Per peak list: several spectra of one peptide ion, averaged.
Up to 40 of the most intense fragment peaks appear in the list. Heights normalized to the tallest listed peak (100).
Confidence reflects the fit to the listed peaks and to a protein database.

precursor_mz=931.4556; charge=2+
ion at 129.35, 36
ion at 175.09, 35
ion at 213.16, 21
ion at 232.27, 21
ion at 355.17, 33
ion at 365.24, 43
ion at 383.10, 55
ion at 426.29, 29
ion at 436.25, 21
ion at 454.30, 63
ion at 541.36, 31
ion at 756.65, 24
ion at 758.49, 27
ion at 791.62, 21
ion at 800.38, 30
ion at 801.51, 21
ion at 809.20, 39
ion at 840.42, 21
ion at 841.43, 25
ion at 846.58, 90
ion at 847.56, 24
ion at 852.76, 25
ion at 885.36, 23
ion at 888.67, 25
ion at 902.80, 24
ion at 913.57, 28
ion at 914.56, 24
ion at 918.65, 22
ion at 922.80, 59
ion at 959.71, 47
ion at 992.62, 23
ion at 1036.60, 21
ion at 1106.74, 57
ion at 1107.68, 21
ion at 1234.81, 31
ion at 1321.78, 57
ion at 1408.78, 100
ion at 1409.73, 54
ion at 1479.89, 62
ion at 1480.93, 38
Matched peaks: y1 (175.09) | y2 (232.27) | y8 (846.58) | y9 (959.71) | y10 (1106.74) | y11 (1234.81) | y12 (1321.78) | y13 (1408.78) | y14 (1479.89) | y15++ (809.20) | y16++ (852.76) | b4 (383.10) | b5 (454.30) | b6 (541.36) | b4-H2O (365.24) | b5-H2O (436.25) | b9-H2O (885.36) | a5 (426.29) | precursor-H2O++ (922.80) | y8 13C (847.56) | y10 13C (1107.68) | y13 13C (1409.73) | y14 13C (1480.93)
Putative IDs:
#1 SASHASSQFLGSVIEEGR (99%)
PTMs: none
Elemental formula: C78H124N24O29
Monoisotopic mass: 1860.8966 Da
Intensity explained: 71%
Residues whose order the peaks leave open: S1-A2, G11-E16

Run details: Biological source: Zea mays. Peptides were fragmented with HCD. Low-resolution MS/MS; allow 0.5 m/z on fragment masses.